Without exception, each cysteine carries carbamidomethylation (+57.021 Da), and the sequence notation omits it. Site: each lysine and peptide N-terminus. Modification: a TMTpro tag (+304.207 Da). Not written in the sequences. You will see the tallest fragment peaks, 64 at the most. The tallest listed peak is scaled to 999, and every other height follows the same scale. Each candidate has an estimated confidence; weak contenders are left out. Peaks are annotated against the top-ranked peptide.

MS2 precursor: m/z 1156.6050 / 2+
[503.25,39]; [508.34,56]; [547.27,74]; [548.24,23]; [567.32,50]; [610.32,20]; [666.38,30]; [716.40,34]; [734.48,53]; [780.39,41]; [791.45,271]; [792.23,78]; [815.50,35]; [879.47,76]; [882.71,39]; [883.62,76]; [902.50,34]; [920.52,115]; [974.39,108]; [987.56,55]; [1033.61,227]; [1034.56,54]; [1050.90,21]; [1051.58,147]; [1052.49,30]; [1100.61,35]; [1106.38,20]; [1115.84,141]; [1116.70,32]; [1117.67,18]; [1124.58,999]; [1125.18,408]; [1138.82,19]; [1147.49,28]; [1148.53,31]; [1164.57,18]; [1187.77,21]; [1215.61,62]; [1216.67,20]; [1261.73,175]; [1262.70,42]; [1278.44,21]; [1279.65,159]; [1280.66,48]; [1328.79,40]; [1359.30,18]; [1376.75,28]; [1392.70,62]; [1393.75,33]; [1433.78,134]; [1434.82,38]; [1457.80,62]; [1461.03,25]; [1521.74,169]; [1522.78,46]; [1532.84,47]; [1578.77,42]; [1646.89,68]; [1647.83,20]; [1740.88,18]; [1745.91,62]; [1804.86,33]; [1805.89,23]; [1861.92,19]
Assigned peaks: 791.45 -> y5; 1033.61 -> y7; 1261.73 -> y9; 1521.74 -> b11; 1279.65 -> b9; 1051.58 -> b7; 1433.78 -> y11; 920.52 -> y6; 879.47 -> b5; 1646.89 -> y13; 1745.91 -> y14; 1392.70 -> b10; 508.34 -> y2; 734.48 -> y4; 567.32 -> b2; 1280.66 -> b9 13C; 1532.84 -> y12; 1522.78 -> b11 13C; 1578.77 -> b12; 780.39 -> b4; 1434.82 -> y11 13C; 902.50 -> y6-H2O; 716.40 -> y4-H2O; 1804.86 -> b14; 1393.75 -> b10 13C; 1052.49 -> b7 13C; 666.38 -> b3; 1376.75 -> y10; 1805.89 -> b14 13C; 1861.92 -> b15; 1164.57 -> b8
Best match: M(+15.99)DVNVGDIDIEGPEGK
Probability: 99%
Other candidates: -
Chemical formula: C86[13C]14H164N20[15N]4O35S
Calculated mass: 2311.1863 Da
Precursor mass error: +4.0 ppm
Matched intensity: 47%
Bonds covered: 13 of 15
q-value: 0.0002
Protein: Neuroblast differentiation-associated protein AHNAK (AHNAK, Q09666)
Position in protein: 1620-1635
Organism: Homo sapiens
Stretches of unproven order: M1-D2, P13-E14

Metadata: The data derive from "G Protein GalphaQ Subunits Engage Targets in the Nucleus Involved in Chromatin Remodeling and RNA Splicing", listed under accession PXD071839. Species: Homo sapiens. Recorded for this sample: strain: HEK293A; material: cells; extract: streptavidin pulldown of biotinylated proteins; multiplexed conditions: Galphaq(Q209L)-TurboID, Galphaq(wild type)-TurboID, TurboID-CaaX control. The proteins underwent trypsin digestion. Spectra were acquired by CID fragmentation; the instrument was Orbitrap Fusion. Fragment tolerance: 0.5 m/z.